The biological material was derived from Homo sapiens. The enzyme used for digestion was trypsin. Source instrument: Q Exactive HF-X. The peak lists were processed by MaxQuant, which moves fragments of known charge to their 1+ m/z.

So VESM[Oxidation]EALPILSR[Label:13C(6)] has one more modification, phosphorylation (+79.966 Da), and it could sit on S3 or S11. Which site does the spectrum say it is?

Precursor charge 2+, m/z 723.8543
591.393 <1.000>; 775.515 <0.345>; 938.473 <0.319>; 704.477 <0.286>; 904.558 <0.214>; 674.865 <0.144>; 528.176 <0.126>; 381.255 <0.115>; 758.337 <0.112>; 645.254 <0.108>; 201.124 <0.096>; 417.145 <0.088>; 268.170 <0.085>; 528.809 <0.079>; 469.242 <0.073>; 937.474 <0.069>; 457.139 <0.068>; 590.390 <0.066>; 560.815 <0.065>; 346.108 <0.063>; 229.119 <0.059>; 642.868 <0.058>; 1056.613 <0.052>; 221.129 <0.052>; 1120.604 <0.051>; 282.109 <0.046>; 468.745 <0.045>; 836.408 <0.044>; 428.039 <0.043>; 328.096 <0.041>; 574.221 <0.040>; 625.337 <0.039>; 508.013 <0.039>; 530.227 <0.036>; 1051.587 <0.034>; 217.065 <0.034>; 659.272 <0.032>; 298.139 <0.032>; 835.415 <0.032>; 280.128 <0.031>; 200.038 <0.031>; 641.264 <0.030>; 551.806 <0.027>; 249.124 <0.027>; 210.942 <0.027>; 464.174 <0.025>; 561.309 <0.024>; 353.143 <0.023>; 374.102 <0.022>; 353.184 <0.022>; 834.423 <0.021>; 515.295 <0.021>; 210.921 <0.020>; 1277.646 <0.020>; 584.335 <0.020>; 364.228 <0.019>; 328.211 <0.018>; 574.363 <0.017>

On the basis of y5 at 591.393, y6 at 704.477 and y7 at 775.515, the site that fits is S3, not S11. The modified residue is S3: VES[Phospho]M[Oxidation]EALPILSR[Label:13C(6)].

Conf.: firm
Assigned peaks: a2 at 201.12; b2 at 229.12; y2 at 268.17; b3-98 at 298.14; y3-17 at 364.23; y3 at 381.26; y10-98^2 at 560.82; b5-98 at 574.22; y5-17 at 574.36; y5 at 591.39; y11-98^2 at 625.34; b6-98 at 645.25; precursor-98^2 at 674.87; y6 at 704.48; b7-98 at 758.34; y7 at 775.52; y8 at 904.56; y9 at 1051.59